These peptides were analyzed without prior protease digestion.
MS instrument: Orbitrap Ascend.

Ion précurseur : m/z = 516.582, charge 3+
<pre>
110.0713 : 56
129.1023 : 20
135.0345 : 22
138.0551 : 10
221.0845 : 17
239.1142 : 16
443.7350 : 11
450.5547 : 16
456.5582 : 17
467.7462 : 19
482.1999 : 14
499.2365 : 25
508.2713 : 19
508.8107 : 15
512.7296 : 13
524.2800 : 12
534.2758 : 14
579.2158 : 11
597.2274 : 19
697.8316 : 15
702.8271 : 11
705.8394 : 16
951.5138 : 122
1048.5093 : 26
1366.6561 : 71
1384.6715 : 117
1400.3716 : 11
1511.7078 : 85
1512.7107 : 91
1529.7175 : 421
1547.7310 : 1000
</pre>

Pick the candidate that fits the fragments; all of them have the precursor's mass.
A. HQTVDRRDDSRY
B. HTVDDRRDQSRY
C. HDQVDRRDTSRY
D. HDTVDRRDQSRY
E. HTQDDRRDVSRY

Answer: E
b and y ions with a match: 2 for A, 3 for B, 2 for C, 2 for D and 8 for E.

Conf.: 0.99
Ion assignments: 110.0713: imm(H); 239.1142: b_2; 467.7462: y_7-NH3^2; 482.1999: b_4; 512.7296: b_8^2; 524.2800: y_4; 579.2158: b_5-H2O; 597.2274: b_5; 705.8394: y_11^2; 951.5138: y_7; 1366.6561: b_11; 1547.7310: parent